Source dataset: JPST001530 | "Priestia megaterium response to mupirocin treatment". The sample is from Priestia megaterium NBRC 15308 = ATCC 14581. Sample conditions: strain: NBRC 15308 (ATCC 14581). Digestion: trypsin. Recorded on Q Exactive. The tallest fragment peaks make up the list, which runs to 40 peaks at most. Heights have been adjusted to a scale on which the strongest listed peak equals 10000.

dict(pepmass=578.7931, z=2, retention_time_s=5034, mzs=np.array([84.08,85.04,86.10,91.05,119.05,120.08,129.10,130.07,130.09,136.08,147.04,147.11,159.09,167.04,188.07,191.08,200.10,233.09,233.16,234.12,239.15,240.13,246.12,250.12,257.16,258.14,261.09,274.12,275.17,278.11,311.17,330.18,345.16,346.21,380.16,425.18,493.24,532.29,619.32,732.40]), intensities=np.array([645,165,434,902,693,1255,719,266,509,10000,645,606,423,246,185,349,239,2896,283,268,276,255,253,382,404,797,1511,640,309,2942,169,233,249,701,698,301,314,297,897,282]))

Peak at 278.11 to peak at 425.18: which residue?
Between the peaks lies a gap of 147.07, matching phenylalanine (F), for which the residue mass is 147.07.

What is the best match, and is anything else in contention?
YNFLSWAQK
Probability correct: 99%

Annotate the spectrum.
84.08: imm. K-NH3, 86.10: imm. L/I, 120.08: imm. F, 129.10: y1-H2O, 130.09: y1-NH3, 136.08: imm. Y, 147.11: y1, 159.09: imm. W, 200.10: internal-AQ, 246.12: internal-SW-CO, 250.12: a2, 257.16: y2-H2O, 258.14: y2-NH3, 261.09: b2-NH3, 274.12: internal-SW, 275.17: y2, 278.11: b2, 345.16: internal-SWA, 346.21: y3, 425.18: b3, 532.29: y4, 619.32: y5, 732.40: y6

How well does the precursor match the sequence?
The computed m/z is 578.7929; the error is therefore +0.3 ppm.

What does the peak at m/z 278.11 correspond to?
m/z 278.11 = b2; the first 2 residues (YN), charge 1+.